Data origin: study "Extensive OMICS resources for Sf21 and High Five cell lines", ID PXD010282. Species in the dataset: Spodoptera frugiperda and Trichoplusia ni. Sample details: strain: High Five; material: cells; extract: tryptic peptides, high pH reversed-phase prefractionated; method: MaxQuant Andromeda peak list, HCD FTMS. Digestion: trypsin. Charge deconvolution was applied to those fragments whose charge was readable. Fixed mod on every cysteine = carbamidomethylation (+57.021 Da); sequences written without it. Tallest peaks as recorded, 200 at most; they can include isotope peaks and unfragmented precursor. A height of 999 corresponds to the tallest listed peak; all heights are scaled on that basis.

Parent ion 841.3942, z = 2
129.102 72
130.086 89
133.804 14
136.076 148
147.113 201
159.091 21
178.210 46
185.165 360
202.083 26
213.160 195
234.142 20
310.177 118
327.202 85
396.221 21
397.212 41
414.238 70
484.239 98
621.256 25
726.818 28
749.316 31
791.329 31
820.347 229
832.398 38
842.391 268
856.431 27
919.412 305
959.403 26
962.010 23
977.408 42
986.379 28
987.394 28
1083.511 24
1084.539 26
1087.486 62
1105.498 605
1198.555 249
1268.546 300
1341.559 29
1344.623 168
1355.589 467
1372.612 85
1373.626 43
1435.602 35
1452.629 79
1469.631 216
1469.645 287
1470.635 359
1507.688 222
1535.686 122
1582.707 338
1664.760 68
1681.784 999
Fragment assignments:
| m/z | ion |
|---|---|
| 129.102 | y1-18 |
| 130.086 | y1-17 |
| 136.076 | immonium Y |
| 147.113 | y1 |
| 159.091 | immonium W |
| 185.165 | a2 |
| 202.083 | internal NS |
| 213.160 | b2 |
| 310.177 | y2 |
| 327.202 | b3 |
| 396.221 | b4-18 |
| 397.212 | y3 |
| 414.238 | b4 |
| 484.239 | y4 |
| 621.256 | y5 |
| 726.818 | y12-17^2+ |
| 749.316 | y6 |
| 820.347 | y7 |
| 832.398 | p-18^2+ |
| 919.412 | y8 |
| 1087.486 | y9-18 |
| 1105.498 | y9 |
| 1198.555 | b10 |
| 1268.546 | y10 |
| 1344.623 | a12 |
| 1355.589 | y11 |
| 1372.612 | b12 |
| 1373.626 | b12 13C |
| 1452.629 | y12-17 |
| 1469.631 | y12 |
| 1470.635 | y12 13C |
| 1507.688 | a13 |
| 1535.686 | b13 |
| 1582.707 | y13 |
| 1681.784 | p |
Best match: VLNSYWVAQDSSYK with a sodium ion in place of a proton (+21.982 Da) (unlocalised)
ID confidence: probable